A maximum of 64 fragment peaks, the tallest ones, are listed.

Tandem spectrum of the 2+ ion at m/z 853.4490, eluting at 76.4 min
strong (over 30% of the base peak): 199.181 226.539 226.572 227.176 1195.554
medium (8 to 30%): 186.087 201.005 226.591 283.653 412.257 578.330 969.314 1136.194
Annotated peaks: 578.330 y5, 1195.554 y10, 227.176 b2 +II, 412.257 b4 +GQ, 199.181 a2
Interpretation: IIGQVTTNWDFNVAK
How sure: fairly high, 90%
Elemental formula: C78H120N20O23
Error: -0.0 ppm
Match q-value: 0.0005
Source protein: Monosaccharide ABC transporter substrate-binding protein, CUT2 family (SAMN02745226_00333, A0A1M7RY77)
Residues whose order the peaks leave open: G3-Q4, T6-D10, F11-K15

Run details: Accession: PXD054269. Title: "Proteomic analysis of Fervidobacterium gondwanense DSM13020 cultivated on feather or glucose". Material from Fervidobacterium gondwanense DSM 13020 was analysed. The sample: strain: DSM 13020; genome: CP126501. Digestion enzyme: trypsin. Run on Orbitrap Exploris 480.